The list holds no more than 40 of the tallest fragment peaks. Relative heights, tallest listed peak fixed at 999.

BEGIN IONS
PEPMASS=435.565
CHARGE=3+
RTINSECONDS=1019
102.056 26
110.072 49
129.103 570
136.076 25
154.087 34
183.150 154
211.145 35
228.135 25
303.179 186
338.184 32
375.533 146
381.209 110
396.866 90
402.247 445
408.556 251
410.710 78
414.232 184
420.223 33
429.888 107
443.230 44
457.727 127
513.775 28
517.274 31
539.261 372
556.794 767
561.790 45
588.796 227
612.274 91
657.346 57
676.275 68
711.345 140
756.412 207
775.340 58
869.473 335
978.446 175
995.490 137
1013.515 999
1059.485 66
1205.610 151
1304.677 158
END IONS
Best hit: KVQEM(ox)RDQRV
Probability correct: 0.99
PTMs: oxidation on M5; Explained intensity: 53%; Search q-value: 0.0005; From protein: Tyrosine-protein phosphatase non-receptor type 23 (PTPN23, Q9H3S7); Organism: Homo sapiens; Neutral mass: 1303.673 Da; Order taken from the database: Q3-E4, M5-R6, Q8-V10
Identified fragments: 102.056: E immonium; 211.145: b2-NH3; 402.247: y3; 410.710: y6 2+; 414.232: precursor-CH4SO 3+; 429.888: precursor-NH3 3+; 517.274: y4; 539.261: y8 2+; 556.794: y9-CH4SO 2+; 588.796: y9 2+; 756.412: y6-CH4SO; 1013.515: y8-CH4SO; 1304.677: precursor

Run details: The sample derives from Homo sapiens. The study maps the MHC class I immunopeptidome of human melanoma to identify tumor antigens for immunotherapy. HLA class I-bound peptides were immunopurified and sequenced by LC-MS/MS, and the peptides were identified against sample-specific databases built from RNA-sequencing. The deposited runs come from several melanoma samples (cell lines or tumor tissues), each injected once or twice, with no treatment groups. The sample: extract: MHC class I immunoprecipitated peptides. Enzyme: none (no digestion step). Instrument | orbitrap.